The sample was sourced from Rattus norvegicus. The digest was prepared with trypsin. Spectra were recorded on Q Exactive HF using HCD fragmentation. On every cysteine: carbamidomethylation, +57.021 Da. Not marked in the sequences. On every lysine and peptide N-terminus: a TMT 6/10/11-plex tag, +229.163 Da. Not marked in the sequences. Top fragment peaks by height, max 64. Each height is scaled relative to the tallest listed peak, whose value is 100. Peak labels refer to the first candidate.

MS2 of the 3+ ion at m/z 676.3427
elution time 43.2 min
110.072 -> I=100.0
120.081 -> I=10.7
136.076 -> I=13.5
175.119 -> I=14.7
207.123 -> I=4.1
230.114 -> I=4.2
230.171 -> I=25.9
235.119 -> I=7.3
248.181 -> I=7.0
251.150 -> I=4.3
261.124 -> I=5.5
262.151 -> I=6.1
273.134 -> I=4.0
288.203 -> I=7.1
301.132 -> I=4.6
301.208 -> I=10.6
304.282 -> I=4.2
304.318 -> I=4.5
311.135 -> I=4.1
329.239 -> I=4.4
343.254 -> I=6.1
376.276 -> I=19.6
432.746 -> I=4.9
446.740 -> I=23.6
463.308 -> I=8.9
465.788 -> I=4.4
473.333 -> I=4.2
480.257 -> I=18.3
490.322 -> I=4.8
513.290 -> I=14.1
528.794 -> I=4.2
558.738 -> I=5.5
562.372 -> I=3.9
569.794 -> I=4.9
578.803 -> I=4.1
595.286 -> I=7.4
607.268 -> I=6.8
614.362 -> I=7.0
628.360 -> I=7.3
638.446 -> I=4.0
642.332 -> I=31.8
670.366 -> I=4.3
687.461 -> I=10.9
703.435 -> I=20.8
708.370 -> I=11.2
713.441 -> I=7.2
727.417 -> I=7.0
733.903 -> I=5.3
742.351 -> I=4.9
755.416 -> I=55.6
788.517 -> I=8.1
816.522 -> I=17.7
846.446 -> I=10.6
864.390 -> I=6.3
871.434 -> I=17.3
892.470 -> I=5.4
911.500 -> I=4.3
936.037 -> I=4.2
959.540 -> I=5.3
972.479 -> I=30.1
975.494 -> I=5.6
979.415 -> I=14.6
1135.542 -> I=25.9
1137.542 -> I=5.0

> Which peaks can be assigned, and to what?
110.072: Imm-H
755.416: b(5)
642.332: b(4)
972.479: y(8)
230.171: intact tag
1135.542: y(9)
446.740: b(6)++
480.257: y(4)
871.434: y(7)
175.119: y(1)
513.290: b(3)
136.076: Imm-Y
708.370: y(6)
120.081: Imm-F
301.208: b(1)
595.286: y(5)
727.417: a(5)
892.470: b(6)
569.794: b(8)-H2O++
301.132: HY internal
251.150: LH internal
578.803: b(8)++
273.134: HY-CO internal

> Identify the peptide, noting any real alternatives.
1. APDELHYTYLDTFGR (prob. 99%)

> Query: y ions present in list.
y1, y4, y5, y6, y7, y8 and y9.

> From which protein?
Dolichyl-diphosphooligosaccharide--protein glycosyltransferase subunit 1 (Rpn1, P07153), residues 390 to 404.